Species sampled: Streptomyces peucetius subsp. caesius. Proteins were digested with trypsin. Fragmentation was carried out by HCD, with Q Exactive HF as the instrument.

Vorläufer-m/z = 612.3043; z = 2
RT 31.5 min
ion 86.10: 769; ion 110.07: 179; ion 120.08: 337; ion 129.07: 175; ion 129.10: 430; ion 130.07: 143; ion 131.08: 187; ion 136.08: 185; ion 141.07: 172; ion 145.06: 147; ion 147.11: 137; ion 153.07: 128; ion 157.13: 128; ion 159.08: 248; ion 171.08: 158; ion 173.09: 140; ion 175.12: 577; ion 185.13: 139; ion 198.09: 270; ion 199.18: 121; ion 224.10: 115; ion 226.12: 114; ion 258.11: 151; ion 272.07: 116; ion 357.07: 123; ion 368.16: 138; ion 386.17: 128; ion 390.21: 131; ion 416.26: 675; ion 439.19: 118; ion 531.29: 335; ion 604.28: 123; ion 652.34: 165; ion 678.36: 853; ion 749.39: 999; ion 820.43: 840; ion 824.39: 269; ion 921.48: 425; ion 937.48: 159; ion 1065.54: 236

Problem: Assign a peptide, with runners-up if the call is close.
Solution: ASGSTAAFDAAVR
Reliability: 0.99
Not ruled out: nothing close

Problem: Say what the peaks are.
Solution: 120.08 F immonium | 131.08 a2 | 141.07 b2-18 | 145.06 internal SG | 159.08 b2 | 173.09 internal TA | 175.12 y1 | 198.09 b3-18 | 258.11 internal DAA | 386.17 b5-18 | 416.26 y4 | 531.29 y5 | 678.36 y6 | 749.39 y7 | 820.43 y8 | 921.48 y9 | 1065.54 y11
Apparently also in the isolation window: QC[+57.0215]LGDYVTNR (2+, m/z 613.29): 390.21 y3 | 652.34 y5 | 824.39 y7 | 937.48 y8